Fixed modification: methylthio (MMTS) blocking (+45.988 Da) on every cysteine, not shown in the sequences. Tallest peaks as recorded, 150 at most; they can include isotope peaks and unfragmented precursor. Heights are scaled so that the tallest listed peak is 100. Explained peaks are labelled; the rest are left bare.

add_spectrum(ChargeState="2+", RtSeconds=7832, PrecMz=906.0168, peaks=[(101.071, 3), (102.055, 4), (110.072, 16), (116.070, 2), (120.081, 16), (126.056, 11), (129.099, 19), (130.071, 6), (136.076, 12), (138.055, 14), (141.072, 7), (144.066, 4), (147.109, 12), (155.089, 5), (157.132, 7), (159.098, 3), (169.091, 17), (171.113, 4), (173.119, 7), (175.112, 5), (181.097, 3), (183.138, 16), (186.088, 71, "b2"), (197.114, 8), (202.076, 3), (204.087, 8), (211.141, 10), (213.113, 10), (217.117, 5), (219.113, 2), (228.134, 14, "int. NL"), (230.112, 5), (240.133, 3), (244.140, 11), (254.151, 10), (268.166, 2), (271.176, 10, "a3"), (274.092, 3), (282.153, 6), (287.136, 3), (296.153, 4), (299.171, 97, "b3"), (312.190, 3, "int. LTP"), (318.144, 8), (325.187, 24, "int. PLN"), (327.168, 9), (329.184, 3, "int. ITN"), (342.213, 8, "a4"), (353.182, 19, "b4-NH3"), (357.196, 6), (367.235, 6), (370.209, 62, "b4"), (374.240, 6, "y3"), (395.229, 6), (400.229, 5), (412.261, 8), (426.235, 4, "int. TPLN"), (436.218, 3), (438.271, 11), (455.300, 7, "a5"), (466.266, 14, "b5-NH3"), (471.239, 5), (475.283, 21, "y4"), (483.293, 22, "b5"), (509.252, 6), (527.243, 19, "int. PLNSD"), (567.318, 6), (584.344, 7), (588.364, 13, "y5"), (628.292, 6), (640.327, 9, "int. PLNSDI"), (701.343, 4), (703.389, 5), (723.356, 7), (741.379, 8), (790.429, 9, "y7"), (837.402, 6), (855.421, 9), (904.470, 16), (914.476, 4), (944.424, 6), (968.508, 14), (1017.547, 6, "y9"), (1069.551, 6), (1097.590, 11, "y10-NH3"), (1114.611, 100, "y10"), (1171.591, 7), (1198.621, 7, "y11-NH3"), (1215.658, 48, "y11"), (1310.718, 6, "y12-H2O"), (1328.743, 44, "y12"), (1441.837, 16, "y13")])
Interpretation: ANLAILTPLNSDITNIK [very strong]
PTMs: none; Elemental formula: C80H139N21O26; Precursor mass error: -0.5 ppm; Share of listed intensity explained: 59%; Cleavages seen: 11 of 16; Stretches of unproven order: A1-N2, L9-N10, S11-D12, N15-K17

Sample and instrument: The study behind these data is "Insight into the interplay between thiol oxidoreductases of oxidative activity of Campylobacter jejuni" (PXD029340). Sample: Campylobacter jejuni subsp. jejuni 81116. Sample details: strain: 81116; genome: CP000814; material: cells; extract: periplasmic proteins (osmotic shock, TCA precipitation); medium: BHI with 5% fetal bovine serum; time: 16-18 h; setting: microaerobic, 37 °C. The proteins underwent trypsin digestion. Acquisition was done on Q Exactive.